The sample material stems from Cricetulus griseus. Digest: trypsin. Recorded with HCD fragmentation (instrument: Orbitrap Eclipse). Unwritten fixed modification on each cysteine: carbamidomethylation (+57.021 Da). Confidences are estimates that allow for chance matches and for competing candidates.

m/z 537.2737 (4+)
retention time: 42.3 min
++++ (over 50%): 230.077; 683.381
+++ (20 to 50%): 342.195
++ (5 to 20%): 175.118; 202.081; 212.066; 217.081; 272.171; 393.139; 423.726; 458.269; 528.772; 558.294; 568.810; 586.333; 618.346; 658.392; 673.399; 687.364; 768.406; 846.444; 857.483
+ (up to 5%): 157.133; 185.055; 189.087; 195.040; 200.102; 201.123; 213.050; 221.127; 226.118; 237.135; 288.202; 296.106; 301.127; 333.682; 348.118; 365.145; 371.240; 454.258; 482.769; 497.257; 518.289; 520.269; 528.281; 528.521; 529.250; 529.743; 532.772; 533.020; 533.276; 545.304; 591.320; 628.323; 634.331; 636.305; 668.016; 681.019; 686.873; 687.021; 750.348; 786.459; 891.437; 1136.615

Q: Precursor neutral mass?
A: Take the m/z, subtract 1.00728, multiply what remains by 4, and you get 2145.066 Da.

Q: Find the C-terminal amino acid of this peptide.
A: Arginine, symbol R.

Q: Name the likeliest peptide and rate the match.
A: SGTEVHYHVTAGPHSGQLLR (prob. 0.99)

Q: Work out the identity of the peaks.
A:
* 673.40 = y6
* 175.12 = y1
* 568.81 = y11^2
* 768.41 = y14^2
* 618.35 = y12^2
* 558.29 = y15^3
* 668.02 = y18^3
* 686.87 = y13^2
* 687.02 = y19^3
* 533.28 = prec-NH3^4 13C
* 591.32 = y16^3
* 532.77 = prec-H2O^4
* 634.33 = y17^3
* 1136.62 = y11
* 533.02 = prec-NH3^4
* 518.29 = y10^2
* 482.77 = y9^2
* 454.26 = y8^2
* 288.20 = y2
Probable co-eluting peptide: DNYPQSVPR/2 at m/z 538.26, with b2 230.08, y2 272.17, y3 371.24, b3 393.14, y4 458.27, y5 586.33, y6 683.38, y7 846.44